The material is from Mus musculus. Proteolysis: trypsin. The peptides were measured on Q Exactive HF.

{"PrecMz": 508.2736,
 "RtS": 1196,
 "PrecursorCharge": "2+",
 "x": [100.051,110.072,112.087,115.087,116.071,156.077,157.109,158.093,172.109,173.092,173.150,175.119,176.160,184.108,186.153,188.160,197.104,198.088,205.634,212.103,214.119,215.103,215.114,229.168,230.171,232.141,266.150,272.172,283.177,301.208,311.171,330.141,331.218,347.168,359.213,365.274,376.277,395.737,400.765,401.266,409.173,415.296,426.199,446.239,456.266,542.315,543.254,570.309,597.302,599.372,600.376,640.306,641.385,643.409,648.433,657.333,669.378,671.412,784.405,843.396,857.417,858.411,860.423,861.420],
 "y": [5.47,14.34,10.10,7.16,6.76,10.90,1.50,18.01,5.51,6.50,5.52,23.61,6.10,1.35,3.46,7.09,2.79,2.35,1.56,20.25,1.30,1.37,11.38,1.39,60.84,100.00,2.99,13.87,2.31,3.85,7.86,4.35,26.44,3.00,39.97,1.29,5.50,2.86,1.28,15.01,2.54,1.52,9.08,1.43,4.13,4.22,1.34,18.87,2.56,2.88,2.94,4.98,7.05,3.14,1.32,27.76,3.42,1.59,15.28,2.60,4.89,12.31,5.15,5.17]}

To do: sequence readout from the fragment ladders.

Precursor record: m/z 508.2736 | charge 2+ | neutral mass 1014.533 Da.

y ladder (C-terminus first), start = water + proton (19.018):
y1 175.119: +156.101 = R
y2 232.141: +57.022 = G
y3 347.168: +115.027 = D
y4 446.239: +99.071 = V
y6 657.333: +211.094 = a gap consistent with N + P
Delta (MH+ - last y): 358.21 = E with the terminal +229.16

In the b series, reading runs from the N-terminus and begins at a proton (1.007):
b1 359.213: +358.206 = E with the terminal +229.16
b2 456.266: +97.053 = P
b3 570.309: +114.043 = N
b4 669.378: +99.069 = V
b5 784.405: +115.027 = D
Last b ion to whole peptide (MH+, less water): 213.12 = a gap consistent with G + R, or N + V

Result: (tmt)-EPNVDGR, 1014.530 Da (calculated).

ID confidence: 99%
What each peak is:
112.087 immonium R-NH3
157.109 y(1)-H2O
158.093 y(1)-NH3
175.119 y(1)
184.108 int. PN-CO
212.103 int. PN
214.119 int. NV
215.103 int. VD
215.114 y(2)-NH3
230.171 tag ion
232.141 y(2)
311.171 int. PNV
330.141 y(3)-NH3
331.218 a(1)
347.168 y(3)
359.213 b(1)
426.199 int. PNVD
446.239 y(4)
456.266 b(2)
542.315 a(3)
543.254 y(5)-NH3
570.309 b(3)
640.306 y(6)-NH3
641.385 a(4)
657.333 y(6)
669.378 b(4)
784.405 b(5)